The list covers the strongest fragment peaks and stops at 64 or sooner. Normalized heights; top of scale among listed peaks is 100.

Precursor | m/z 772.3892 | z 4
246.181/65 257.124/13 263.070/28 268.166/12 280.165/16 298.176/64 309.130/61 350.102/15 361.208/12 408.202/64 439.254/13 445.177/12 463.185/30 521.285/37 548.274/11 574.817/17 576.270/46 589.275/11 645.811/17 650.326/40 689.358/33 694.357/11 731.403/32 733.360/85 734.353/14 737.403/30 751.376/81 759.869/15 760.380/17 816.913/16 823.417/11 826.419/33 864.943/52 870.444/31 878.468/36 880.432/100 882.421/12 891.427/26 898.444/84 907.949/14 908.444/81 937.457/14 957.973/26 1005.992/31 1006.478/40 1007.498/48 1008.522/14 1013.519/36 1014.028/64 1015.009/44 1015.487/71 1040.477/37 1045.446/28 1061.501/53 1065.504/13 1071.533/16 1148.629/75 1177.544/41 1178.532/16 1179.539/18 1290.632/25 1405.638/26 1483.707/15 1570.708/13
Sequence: M(ox)DSLLIAGQINTYC(cam)QNIKEFTAQNLGK
Assignment confidence: 99%
Modifications: oxidation on M1 and carbamidomethylation on C14
Elemental formula: C133H216N36O44S2
Share of listed intensity explained: 25%
Bonds covered: 12 of 26
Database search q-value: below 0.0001
From protein: Eukaryotic translation initiation factor 3 subunit H (EIF3H, O15372)
Organism: Homo sapiens
Observed mass: 3085.528 Da
Order not shown by the fragments: M1-D2, G8-Q9, T12-E19, T21-A22, Q23-K27
Peak annotations:
mz,ion
257.124,internal AGQ
263.070,b2
280.165,y5(2+)
350.102,b3
445.177,b4-H2O
463.185,b4
548.274,a5
576.270,b5
689.358,b6
731.403,y7
760.380,b7
816.913,y14-H2O(2+)
878.468,y8
898.444,y15-H2O(2+)
957.973,y16(2+)
1005.992,y17-H2O(2+)
1006.478,y17-NH3(2+)
1015.009,y17(2+)
1071.533,y18(2+)

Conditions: Sample source (organism): Homo sapiens. Recorded for this sample: strain: HEK293T; material: cells; treatment: paclitaxel (mitotic arrest); time: mitosis; medium: DMEM with 10% fetal bovine serum; extract: anti-FLAG immunoprecipitation, in-gel digest. Enzyme used for proteolysis: trypsin. Fragmentation was carried out by HCD, with Q Exactive HF as the instrument.